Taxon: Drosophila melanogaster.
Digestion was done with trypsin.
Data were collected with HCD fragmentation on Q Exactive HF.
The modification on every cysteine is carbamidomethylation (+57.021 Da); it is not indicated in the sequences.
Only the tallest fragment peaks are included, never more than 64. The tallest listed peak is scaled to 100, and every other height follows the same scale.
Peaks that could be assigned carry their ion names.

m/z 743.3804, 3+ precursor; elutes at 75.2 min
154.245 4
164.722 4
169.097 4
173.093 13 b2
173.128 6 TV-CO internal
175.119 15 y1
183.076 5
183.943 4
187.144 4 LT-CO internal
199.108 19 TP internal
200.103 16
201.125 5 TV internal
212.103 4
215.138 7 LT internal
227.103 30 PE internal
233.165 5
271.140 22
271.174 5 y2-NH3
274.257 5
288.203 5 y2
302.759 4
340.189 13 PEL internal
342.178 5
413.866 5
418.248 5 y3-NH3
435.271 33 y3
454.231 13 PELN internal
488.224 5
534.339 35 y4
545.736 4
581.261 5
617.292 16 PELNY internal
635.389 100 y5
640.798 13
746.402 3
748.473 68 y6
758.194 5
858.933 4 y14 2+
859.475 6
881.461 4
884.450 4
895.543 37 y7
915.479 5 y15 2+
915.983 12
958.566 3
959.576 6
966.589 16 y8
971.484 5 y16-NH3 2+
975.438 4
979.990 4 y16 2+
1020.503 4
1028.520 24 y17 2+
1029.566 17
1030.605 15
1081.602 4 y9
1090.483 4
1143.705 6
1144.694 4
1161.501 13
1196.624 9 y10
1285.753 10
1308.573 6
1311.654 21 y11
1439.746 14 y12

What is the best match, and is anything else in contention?
ATPELNYKDDDAFLTVFLR (near certain, 99%)

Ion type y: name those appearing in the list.
y1, y2, y3, y4, y5, y6, y7, y8, y9, y10, y11, y12, y14, y15, y16 and y17.

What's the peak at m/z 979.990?
For m/z 979.990, the assignment is y16 2+: the last 16 residues (ELNYKDDDAFLTVFLR), charge 2+.

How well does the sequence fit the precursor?
The expected m/z is 743.3793, making the error +1.5 ppm.